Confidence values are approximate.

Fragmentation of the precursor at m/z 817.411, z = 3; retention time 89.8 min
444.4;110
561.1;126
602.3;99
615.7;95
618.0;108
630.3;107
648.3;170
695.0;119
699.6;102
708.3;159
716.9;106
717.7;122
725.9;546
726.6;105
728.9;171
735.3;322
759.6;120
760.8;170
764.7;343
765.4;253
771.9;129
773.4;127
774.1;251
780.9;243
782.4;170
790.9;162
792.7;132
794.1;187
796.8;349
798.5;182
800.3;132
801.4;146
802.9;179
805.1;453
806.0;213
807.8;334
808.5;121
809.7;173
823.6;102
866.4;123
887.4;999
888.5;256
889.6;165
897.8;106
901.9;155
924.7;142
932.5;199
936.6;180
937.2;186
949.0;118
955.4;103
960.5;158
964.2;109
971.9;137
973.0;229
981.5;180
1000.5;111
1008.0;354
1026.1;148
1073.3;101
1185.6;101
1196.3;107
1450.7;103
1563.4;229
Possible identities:
  GTFMAASEADRQNALPMGLVDKK | very strong
PTMs: none
Matched intensity: 39%
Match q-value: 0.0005
Protein match: NAD(P)-dependent oxidoreductase (CPZ25_004675, A0A2A5TG94)
Species: Eubacterium maltosivorans
Order not fixed by the main ion series: S7-A9, R11-Q12, N13-A14, P16-G18, L19-K23
Fragment matches:
444.4;110 <y8++>
561.1;126 <?>
602.3;99 <y5+>
615.7;95 <?>
618.0;108 <?>
630.3;107 <?>
648.3;170 <?>
695.0;119 <?>
699.6;102 <?>
708.3;159 <?>
716.9;106 <b14-H2O++>
717.7;122 <?>
725.9;546 <b14++>
726.6;105 <?>
728.9;171 <?>
735.3;322 <y13++>
759.6;120 <?>
760.8;170 <?>
764.7;343 <y21+++>
765.4;253 <?>
771.9;129 <?>
773.4;127 <y7-NH3+ or b15-H2O++>
774.1;251 <?>
780.9;243 <?>
782.4;170 <b15++>
790.9;162 <?>
792.7;132 <?>
794.1;187 <?>
796.8;349 <?>
798.5;182 <y22+++>
800.3;132 <?>
801.4;146 <?>
802.9;179 <?>
805.1;453 <?>
806.0;213 <?>
807.8;334 <?>
808.5;121 <?>
809.7;173 <?>
823.6;102 <?>
866.4;123 <b9+>
887.4;999 <y8+>
888.5;256 <y8+ iso1>
889.6;165 <?>
897.8;106 <?>
901.9;155 <?>
924.7;142 <?>
932.5;199 <?>
936.6;180 <y17++>
937.2;186 <?>
949.0;118 <?>
955.4;103 <?>
960.5;158 <?>
964.2;109 <?>
971.9;137 <y18++>
973.0;229 <?>
981.5;180 <b19++ or b10+>
1000.5;111 <y9+>
1008.0;354 <y19++>
1026.1;148 <?>
1073.3;101 <y20++>
1185.6;101 <y11+>
1196.3;107 <?>
1450.7;103 <b14+>
1563.4;229 <?>

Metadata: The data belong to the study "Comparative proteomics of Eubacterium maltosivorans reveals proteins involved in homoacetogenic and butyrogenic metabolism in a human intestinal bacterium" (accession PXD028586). The sample is from Eubacterium maltosivorans. Eubacterium maltosivorans, a human intestinal acetogen, was grown on lactate plus acetate, on H2/CO2, or on glucose to find proteins involved in lactate use and in the Wood-Ljungdahl pathway. Cell proteomes from each growth condition (three biological replicates each) were compared. The proteins were cleaved with trypsin. Recorded with CID fragmentation (instrument: LTQ Orbitrap). Low-resolution MS/MS; allow 0.5 m/z on fragment masses.